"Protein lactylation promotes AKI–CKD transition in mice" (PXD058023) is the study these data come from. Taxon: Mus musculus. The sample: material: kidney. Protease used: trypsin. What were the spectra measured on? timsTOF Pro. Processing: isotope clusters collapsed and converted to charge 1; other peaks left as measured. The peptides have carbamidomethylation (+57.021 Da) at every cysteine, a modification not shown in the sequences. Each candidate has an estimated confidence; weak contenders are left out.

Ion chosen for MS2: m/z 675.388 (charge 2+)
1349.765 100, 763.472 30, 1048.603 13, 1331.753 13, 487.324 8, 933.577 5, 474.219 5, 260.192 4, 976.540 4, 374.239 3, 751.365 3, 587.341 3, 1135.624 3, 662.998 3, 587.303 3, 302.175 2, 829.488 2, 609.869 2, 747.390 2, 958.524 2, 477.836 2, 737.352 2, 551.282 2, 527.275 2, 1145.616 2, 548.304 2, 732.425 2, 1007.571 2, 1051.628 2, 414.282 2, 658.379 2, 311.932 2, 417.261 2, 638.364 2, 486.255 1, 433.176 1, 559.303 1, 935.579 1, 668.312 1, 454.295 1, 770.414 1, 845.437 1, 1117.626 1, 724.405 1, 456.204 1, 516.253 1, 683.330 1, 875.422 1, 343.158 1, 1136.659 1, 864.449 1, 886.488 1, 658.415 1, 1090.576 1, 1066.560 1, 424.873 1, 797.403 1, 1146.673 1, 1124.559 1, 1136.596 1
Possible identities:
  K[+86.0368]SDGIYIINLK (good)
Modified residues: hydroxyisobutyrylation on K1
Elemental formula: C62H104N14O19
Monoisotopic mass: 1348.7602 Da
Intensity explained: 67%
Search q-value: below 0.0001
Order taken from the database: K1-S2, Y6-I7, L10-K11
Fragment assignments:
ion	m/z
y3	374.239
b4-H2O	456.204
b4	474.219
y4	487.324
b5	587.303
y6	763.472
b7-H2O	845.437
y8	933.577
b8-H2O	958.524
b8	976.540
y9	1048.603
b9	1090.576
y10-H2O	1117.626
precursor	1349.765